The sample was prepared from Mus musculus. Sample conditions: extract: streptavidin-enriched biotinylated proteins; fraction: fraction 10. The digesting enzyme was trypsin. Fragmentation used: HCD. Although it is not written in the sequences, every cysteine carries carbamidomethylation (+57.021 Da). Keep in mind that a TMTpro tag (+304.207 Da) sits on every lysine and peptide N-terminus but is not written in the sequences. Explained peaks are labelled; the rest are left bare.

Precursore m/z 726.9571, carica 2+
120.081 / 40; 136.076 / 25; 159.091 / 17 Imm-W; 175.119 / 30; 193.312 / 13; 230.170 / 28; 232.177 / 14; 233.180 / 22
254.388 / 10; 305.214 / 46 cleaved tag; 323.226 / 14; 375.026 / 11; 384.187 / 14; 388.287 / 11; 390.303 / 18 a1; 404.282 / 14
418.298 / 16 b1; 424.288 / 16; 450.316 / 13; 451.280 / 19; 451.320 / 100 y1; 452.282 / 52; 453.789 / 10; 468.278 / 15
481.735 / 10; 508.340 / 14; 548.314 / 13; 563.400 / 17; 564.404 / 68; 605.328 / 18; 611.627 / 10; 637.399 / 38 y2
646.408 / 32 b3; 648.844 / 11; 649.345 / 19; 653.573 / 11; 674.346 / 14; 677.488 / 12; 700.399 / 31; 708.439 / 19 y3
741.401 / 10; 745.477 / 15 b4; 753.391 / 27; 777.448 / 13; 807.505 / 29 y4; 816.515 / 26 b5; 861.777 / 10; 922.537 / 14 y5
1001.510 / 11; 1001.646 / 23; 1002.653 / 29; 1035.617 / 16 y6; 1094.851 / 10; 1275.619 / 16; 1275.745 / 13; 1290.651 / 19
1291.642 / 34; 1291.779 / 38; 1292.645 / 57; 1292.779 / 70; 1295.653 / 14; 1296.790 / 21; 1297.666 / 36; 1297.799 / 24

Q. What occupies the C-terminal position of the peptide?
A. Lysine (K)

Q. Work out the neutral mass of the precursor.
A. With 1.00728 as the proton mass, (m/z − 1.00728) × 2 = 1451.900 Da.

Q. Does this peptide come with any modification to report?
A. Negative.

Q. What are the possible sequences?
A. LLDVAWK
Certainty: 0.99
Other possibilities: none

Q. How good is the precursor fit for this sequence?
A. Theoretical m/z = 726.9571, thus error = -0.1 ppm.

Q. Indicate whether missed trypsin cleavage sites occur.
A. None were missed.

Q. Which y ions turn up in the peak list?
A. y1, y2, y3, y4, y5 and y6.